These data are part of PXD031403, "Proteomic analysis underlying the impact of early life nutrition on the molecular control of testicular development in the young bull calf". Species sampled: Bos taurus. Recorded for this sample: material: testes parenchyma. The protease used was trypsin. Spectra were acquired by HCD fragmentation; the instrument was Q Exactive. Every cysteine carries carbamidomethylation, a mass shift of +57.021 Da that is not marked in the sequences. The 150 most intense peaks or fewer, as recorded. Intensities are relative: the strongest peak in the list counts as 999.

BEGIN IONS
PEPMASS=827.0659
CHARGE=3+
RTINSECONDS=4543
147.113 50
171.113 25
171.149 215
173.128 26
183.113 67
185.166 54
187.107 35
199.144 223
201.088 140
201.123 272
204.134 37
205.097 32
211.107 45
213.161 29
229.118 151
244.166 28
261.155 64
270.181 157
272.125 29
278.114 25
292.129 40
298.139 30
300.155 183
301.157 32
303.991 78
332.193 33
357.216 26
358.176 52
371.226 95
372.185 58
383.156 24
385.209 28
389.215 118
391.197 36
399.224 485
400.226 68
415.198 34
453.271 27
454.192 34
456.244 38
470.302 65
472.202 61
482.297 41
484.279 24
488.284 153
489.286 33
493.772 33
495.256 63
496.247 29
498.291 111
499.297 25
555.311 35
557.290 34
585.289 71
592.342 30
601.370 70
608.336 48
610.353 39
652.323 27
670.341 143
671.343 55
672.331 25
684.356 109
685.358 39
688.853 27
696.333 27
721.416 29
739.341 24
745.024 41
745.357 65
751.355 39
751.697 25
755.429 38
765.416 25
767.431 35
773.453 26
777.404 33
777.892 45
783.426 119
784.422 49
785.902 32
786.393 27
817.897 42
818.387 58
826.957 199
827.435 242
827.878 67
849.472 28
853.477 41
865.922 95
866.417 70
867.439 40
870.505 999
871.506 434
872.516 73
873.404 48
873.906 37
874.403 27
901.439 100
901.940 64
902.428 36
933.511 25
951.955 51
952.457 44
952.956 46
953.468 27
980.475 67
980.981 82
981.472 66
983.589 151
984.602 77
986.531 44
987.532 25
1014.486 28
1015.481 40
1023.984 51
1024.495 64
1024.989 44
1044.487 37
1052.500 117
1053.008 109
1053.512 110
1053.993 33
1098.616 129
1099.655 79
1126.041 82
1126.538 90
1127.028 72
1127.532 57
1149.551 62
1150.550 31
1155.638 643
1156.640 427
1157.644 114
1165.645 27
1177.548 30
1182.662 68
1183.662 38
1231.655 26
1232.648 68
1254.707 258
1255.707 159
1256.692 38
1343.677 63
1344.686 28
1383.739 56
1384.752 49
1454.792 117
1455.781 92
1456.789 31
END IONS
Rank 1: EVFGSGTACQ[Deamidated]VCPVHQILYQGK (prob. 0.95)
Molecular formula: C108H167N29O34S2; Intensity explained: 18%; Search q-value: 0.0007; Protein: Branched-chain-amino-acid aminotransferase, mitochondrial (BCAT2, Q5EA40); Location: 335-356; Order not fixed by the main ion series: E1-V2, Q10-C12, P13-V14, H15-Q16
Matched peaks:
147.113 y(1)
187.107 y(2)-NH3
201.123 a(2)
204.134 y(2)
211.107 b(2)-H2O
229.118 b(2)
332.193 y(3)
358.176 b(3)-H2O
415.198 b(4)-H2O
493.772 y(8)²⁺
495.256 y(4)
608.336 y(5)
721.416 y(6)
785.902 y(13)²⁺
865.922 y(14)²⁺
866.417 y(14)²⁺ 13C
901.439 y(15)²⁺
901.940 y(15)²⁺ 13C
951.955 y(16)²⁺
952.457 y(16)²⁺ 13C
952.956 y(16)²⁺ 13C2
980.475 y(17)²⁺
980.981 y(17)²⁺ 13C
1015.481 y(18)-NH3²⁺
1023.984 y(18)²⁺
1052.500 y(19)²⁺
1053.008 y(19)²⁺ 13C
1053.512 y(19)²⁺ 13C2
1126.041 y(20)²⁺
1126.538 y(20)²⁺ 13C
1165.645 y(10)-NH3
1182.662 y(10)
1183.662 y(10) 13C